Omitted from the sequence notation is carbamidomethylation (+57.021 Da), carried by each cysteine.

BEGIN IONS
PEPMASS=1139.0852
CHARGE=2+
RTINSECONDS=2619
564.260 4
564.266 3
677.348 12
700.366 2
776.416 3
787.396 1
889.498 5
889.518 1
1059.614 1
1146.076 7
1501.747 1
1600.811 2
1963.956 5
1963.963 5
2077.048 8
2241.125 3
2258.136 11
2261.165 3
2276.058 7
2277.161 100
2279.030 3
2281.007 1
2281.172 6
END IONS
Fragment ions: {"564.26": "y5", "677.35": "y6", "700.37": "b8", "776.42": "y7", "787.40": "b9", "889.50": "y8", "1059.61": "y10", "1501.75": "b16", "1600.81": "b17", "1963.96": "y20", "2077.05": "y21", "2277.16": "precursor"}
Matches: {"TVIGSNGASDTTNGILVLSDTNK": "90%"}
Monoisotopic mass: 2276.1496 Da; Precursor error: +2.7 ppm; Share of listed intensity explained: 74%; Measured neutral mass: 2276.156 Da; Order not shown by the fragments: T1-V2, G4-A8, D10-N13, G14-I15, S19-K23

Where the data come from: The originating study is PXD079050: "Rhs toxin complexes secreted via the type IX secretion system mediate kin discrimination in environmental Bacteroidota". Source species: Chryseobacterium nematophagum. Sample details: material: culture supernatant (secreted proteins); genotype: wild type; time: overnight culture; extract: TCA precipitation. The digest was prepared with trypsin. Analysis was carried out on timsTOF HT.